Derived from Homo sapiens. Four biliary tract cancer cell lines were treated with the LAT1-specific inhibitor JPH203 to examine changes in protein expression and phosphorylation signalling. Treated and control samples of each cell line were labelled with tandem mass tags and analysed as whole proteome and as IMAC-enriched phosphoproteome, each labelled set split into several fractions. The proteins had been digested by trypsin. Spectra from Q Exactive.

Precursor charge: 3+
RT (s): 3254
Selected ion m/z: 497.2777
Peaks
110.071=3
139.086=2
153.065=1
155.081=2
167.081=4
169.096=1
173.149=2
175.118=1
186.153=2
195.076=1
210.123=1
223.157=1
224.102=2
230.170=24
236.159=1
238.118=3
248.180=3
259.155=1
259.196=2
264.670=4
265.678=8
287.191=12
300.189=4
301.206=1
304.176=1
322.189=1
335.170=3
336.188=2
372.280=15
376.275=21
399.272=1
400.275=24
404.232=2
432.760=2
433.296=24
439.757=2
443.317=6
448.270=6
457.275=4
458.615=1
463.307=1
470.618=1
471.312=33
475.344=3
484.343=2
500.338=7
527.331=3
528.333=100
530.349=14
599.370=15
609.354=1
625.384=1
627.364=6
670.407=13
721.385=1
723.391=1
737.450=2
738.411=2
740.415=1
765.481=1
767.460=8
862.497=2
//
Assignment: (tmt)-GLAGPPAS(ph)PGK(tmt), 99%
Chemical formula: C58[13C]8H111N14[15N]2O20P
Calculated mass: 1488.8107 Da
Precursor mass error: +0.4 ppm
Share of listed intensity explained: 80%
Organism: Homo sapiens
What each peak is:
mz,ion
155.081,GP internal
169.096,PA internal
230.170,intact tag
259.196,a1
265.678,y3++
287.191,b1
300.189,y4-H3PO4++
372.280,a2
376.275,y1
400.275,b2
432.760,y7-H3PO4++
433.296,y2
443.317,a3
471.312,b3
500.338,a4
528.333,b4
530.349,y3
599.370,y4-H3PO4
625.384,b5
670.407,y5-H3PO4
767.460,y6-H3PO4
862.497,b8-H3PO4